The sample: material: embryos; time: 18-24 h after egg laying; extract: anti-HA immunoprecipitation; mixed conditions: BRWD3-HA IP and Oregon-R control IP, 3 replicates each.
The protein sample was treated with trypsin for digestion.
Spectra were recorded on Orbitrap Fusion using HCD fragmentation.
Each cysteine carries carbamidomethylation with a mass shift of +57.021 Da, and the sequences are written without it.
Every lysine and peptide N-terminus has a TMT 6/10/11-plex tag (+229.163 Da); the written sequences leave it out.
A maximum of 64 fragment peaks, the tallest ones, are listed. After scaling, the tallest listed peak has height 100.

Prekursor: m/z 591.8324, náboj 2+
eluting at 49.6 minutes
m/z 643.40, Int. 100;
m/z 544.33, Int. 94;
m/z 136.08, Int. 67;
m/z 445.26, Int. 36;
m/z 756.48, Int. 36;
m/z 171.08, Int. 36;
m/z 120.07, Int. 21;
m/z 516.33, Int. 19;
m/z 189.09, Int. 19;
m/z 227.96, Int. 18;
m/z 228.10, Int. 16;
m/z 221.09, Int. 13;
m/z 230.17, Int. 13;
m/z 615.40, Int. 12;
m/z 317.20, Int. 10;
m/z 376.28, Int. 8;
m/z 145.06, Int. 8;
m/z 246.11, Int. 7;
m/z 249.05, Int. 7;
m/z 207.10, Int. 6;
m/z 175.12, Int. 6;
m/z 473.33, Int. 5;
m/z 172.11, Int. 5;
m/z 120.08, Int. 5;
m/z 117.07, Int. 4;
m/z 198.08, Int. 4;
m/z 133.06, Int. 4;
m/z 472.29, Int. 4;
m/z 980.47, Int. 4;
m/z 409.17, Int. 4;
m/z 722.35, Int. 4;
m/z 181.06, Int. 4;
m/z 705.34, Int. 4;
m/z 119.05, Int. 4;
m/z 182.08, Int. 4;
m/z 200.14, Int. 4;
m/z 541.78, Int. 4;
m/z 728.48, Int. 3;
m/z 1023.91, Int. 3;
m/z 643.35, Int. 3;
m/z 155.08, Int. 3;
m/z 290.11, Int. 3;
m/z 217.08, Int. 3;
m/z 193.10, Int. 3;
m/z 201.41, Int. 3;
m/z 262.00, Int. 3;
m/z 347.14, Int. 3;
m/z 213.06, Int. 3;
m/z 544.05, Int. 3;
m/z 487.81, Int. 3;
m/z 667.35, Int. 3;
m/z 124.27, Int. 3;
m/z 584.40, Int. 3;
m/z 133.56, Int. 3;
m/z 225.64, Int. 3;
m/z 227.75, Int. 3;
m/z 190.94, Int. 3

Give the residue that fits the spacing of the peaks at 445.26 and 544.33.
The spacing comes out at 99.07. That corresponds to valine (V), residue mass 99.07.

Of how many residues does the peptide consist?
A total of 9 residues.

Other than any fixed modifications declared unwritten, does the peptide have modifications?
No, none.

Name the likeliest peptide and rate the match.
SQVVIYGST 99%

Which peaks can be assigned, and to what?
int GS-CO 117.07 | y1 120.07 | immonium Y 136.08 | int GS 145.06 | y2-H2O 189.09 | int YG-CO 193.10 | y2 207.10 | int YG 221.09 | intact tag 230.17 | y3-H2O 246.11 | b1 317.20 | y4-H2O 409.17 | b2 445.26 | a3 516.33 | b3 544.33 | a4 615.40 | b4 643.40 | a5 728.48 | b5 756.48